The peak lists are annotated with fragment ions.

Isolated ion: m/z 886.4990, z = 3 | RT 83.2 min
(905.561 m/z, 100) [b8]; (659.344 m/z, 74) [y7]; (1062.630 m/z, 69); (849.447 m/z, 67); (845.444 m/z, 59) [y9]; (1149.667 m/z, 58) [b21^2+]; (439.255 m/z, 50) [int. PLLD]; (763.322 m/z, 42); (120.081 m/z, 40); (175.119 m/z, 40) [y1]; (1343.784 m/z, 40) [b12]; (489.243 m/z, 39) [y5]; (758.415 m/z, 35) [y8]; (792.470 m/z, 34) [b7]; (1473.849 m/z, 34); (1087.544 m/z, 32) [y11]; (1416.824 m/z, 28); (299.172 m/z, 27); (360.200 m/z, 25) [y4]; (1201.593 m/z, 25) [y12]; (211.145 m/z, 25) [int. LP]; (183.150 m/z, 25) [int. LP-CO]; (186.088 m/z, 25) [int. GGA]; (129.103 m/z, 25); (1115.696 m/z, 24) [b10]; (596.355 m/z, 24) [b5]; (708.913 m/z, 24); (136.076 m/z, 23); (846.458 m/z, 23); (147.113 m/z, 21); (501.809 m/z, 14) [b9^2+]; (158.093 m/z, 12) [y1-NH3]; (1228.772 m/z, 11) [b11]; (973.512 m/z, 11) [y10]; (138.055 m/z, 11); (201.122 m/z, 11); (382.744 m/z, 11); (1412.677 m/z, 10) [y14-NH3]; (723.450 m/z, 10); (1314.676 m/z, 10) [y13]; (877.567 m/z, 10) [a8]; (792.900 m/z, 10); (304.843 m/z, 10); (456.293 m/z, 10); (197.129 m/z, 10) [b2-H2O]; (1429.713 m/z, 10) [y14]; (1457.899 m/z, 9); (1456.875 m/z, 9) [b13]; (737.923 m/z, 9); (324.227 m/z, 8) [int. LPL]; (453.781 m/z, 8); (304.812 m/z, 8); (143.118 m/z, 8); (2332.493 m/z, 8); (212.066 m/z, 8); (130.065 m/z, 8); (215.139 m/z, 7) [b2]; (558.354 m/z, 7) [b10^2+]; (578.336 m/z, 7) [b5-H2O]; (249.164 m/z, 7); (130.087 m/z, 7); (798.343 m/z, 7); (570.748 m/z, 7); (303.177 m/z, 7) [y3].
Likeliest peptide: ITRPQPVLPLLDLNNQSVGIEGGAR
Match confidence: 0.99
Next best: none in contention
PTMs: none
Calculated mass: 2656.4660 Da
Mass error: +3.4 ppm
From protein: Long-chain-fatty-acid--CoA ligase 5 (ACSL5, Q9ULC5)
Residues: 32-56
Protein's organism: Homo sapiens

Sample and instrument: The analysed material came from Homo sapiens. Conditions of this sample: material: liver tissue; method: LC-MS/MS, Q Exactive HF. MS/MS fragmentation: HCD.